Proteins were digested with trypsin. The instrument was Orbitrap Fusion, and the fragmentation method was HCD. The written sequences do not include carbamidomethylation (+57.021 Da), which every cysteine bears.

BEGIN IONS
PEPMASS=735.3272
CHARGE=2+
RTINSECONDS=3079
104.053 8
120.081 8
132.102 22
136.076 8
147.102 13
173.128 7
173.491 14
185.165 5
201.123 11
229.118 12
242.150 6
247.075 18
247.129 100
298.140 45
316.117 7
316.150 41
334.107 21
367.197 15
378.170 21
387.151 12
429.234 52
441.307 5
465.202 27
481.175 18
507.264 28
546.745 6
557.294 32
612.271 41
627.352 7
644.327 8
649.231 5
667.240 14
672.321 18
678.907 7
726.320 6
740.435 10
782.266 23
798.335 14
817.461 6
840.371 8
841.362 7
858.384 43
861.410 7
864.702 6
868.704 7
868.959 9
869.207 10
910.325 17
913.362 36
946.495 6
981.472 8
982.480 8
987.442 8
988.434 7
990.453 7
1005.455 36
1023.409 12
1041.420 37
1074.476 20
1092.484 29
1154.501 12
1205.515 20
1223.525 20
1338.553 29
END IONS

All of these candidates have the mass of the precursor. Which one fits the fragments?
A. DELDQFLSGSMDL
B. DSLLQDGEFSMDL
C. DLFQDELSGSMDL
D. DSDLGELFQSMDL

B. Matching b and y ions: 9 for A, 18 for B, 10 for C and 8 for D.

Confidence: near certain, 99%
Ions assigned: 104.05 immonium M, 120.08 immonium F, 132.10 y1, 173.13 int(SL-CO), 201.12 int(SL), 229.12 y2-H2O, 242.15 int(LQ), 247.08 int(MD), 247.13 y2, 298.14 b3-H2O, 316.15 b3, 334.11 int(SMD), 378.17 y3, 429.23 b4, 465.20 y4, 481.18 int(FSMD), 557.29 b5, 612.27 y5, 644.33 a6, 672.32 b6, 726.32 parent-H2O^2+, 798.34 y7, 840.37 b8-H2O, 841.36 b8-NH3, 858.38 b8, 913.36 y8, 987.44 b9-H2O, 988.43 b9-NH3, 1005.46 b9, 1023.41 y9-H2O, 1041.42 y9, 1074.48 b10-H2O, 1092.48 b10, 1154.50 y10, 1205.52 b11-H2O, 1223.53 b11, 1338.55 b12